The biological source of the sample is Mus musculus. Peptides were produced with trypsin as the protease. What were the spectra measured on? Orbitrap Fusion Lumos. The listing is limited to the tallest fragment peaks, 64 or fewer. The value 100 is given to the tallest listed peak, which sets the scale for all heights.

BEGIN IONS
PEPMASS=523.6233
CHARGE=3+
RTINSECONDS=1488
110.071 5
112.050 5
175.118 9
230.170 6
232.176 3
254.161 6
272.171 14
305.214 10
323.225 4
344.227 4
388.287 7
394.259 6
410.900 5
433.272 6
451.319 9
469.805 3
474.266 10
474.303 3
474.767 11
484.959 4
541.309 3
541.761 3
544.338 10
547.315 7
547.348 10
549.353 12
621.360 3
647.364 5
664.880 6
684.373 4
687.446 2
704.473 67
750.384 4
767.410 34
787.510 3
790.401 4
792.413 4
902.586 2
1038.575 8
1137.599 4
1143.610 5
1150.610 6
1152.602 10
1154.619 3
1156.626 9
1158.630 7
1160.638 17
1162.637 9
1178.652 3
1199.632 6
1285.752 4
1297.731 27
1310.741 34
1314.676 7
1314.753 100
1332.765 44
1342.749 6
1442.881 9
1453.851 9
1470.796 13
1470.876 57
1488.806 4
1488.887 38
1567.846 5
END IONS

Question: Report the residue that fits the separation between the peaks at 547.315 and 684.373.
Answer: Here the gap is 137.058, a match for histidine (H) with its residue mass of 137.059.

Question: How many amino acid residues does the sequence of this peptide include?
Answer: The peptide has 7 residues.

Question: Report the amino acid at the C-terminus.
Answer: Lysine, K.

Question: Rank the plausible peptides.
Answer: [+304.2071]-QNHT[+79.9663]PRK[+304.2071]
Confidence: 98%
Close rivals: none

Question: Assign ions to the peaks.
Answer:
110.071  immonium H
305.214  cleaved tag
344.227  y3-NH3²⁺
394.259  y4-H3PO4²⁺
433.272  b1
451.319  y1
547.315  b2
684.373  b3
687.446  y3-NH3
704.473  y3
767.410  b4-H3PO4
787.510  y4-H3PO4

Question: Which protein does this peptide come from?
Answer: Non-POU domain-containing octamer-binding protein (Nono, Q99K48), residues 12 to 18.

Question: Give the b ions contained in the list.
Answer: b1, b2 and b3.